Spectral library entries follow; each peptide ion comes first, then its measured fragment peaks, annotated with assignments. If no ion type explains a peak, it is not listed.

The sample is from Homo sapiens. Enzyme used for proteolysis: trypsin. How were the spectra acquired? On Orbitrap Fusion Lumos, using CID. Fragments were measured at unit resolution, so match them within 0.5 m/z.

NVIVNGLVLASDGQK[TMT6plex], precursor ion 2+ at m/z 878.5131
327.25 : 8.5 (b3)
376.26 : 19.3 (y1)
426.23 : 6.0 (b4)
504.32 : 5.9 (y2)
561.32 : 29.3 (y3)
579.30 : 3.1 (b6-H2O)
597.34 : 5.5 (b6)
659.44 : 3.1 (y4-NH3)
676.38 : 36.8 (y4)
693.36 : 17.5 (b7-NH3)
710.42 : 17.0 (b7)
715.44 : 7.9 (y12^2)
745.36 : 7.1 (y5-H2O)
763.44 : 100.0 (y5)
764.42 : 9.0 (y5 M+1)
771.91 : 6.0 (y13^2)
791.50 : 4.5 (b8-H2O)
792.49 : 27.9 (b8-NH3)
809.50 : 40.2 (b8)
834.48 : 89.8 (y6)
835.52 : 3.7 (y6 M+1)
869.50 : 9.1 (precursor-H2O^2)
894.61 : 4.2 (a9)
904.51 : 3.6 (b9-H2O)
905.48 : 16.3 (b9-NH3)
922.63 : 35.4 (b9)
929.53 : 8.6 (y7-H2O)
947.55 : 99.5 (y7)
948.61 : 3.8 (y7 M+1)
976.62 : 19.8 (b10-NH3)
993.59 : 55.0 (b10)
994.50 : 4.7 (b10 M+1)
1046.60 : 42.0 (y8)
1062.64 : 3.6 (b11-H2O)
1080.63 : 18.7 (b11)
1159.70 : 5.3 (y9)
1195.64 : 14.9 (b12)
1216.67 : 19.3 (y10)
1252.65 : 6.3 (b13)
1330.72 : 24.8 (y11)
1380.72 : 22.1 (b14)
1412.85 : 2.9 (y12-NH3)
1429.83 : 11.8 (y12)
Estimated probability: 99%

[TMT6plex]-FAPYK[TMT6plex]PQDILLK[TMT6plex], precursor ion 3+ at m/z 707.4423
349.25 : 12.1 (a1)
376.29 : 24.6 (y1)
377.22 : 33.1 (b1)
420.31 : 10.8 (a2)
448.27 : 50.3 (b2)
489.37 : 25.9 (y2)
519.38 : 16.5 (y7-H2O^2)
533.36 : 79.7 (b5^2)
602.49 : 26.6 (y3)
603.46 : 4.1 (y3 M+1)
646.02 : 21.9 (b7^2)
715.53 : 56.1 (y4)
716.50 : 10.3 (y4 M+1)
759.96 : 28.6 (b9^2)
788.50 : 4.6 (y9^2)
807.46 : 11.7 (b10-H2O^2)
816.55 : 37.2 (b10^2)
830.59 : 14.4 (y5)
837.10 : 100.0 (y10^2)
872.50 : 31.8 (y11^2)
958.51 : 32.1 (y6)
959.53 : 5.9 (y6 M+1)
1055.70 : 48.7 (y7)
1056.70 : 13.4 (y7 M+1)
1065.69 : 9.5 (b5)
Estimated probability: 99%

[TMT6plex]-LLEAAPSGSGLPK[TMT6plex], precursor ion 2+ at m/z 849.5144
315.27 : 3.2 (a1)
343.20 : 10.0 (b1)
376.30 : 7.3 (y1)
456.30 : 9.9 (b2)
473.32 : 65.4 (y2)
474.29 : 2.4 (y2 M+1)
585.38 : 26.7 (b3)
586.37 : 4.6 (y3)
628.43 : 2.4 (a4)
643.45 : 6.8 (y4)
656.41 : 44.2 (b4)
699.58 : 4.6 (a5)
727.45 : 91.8 (b5)
728.36 : 4.3 (b5 M+1)
730.49 : 7.5 (y5)
787.47 : 8.8 (y6)
840.58 : 13.8 (precursor-H2O^2)
874.57 : 3.6 (y7)
911.61 : 7.0 (b7)
968.57 : 4.2 (b8)
971.57 : 100.0 (y8)
972.54 : 6.4 (y8 M+1)
1042.56 : 25.3 (y9)
1055.53 : 4.4 (b9)
1112.53 : 9.0 (b10)
1113.58 : 25.1 (y10)
1224.70 : 4.0 (y11-H2O)
1225.63 : 45.8 (b11)
1226.55 : 3.6 (b11 M+1)
1242.64 : 12.8 (y11)
1355.73 : 17.9 (y12)
Estimated probability: 99%

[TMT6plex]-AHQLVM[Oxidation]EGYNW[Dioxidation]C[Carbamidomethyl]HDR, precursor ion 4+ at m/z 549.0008
283.70 : 78.5 (b3^2)
301.25 : 6.2 (b1)
340.27 : 72.6 (b4^2)
389.83 : 42.4 (b5^2)
427.20 : 11.3 (y3)
438.26 : 53.0 (b2)
439.22 : 6.3 (b2 M+1)
460.30 : 8.6 (y6^2)
463.34 : 20.5 (b6^2)
527.71 : 15.8 (b7^2)
541.95 : 9.8 (y7^2)
556.37 : 13.1 (b8^2)
566.31 : 14.8 (b3)
570.34 : 27.7 (y8^2)
587.26 : 13.1 (y4)
634.73 : 15.6 (y9^2)
679.43 : 15.0 (b4)
708.39 : 100.0 (y10^2)
757.92 : 67.9 (y11^2)
778.41 : 9.3 (b5)
803.93 : 10.0 (b11^2)
805.36 : 9.8 (y5)
814.44 : 25.4 (y12^2)
919.31 : 6.1 (y6)
Estimated probability: 90%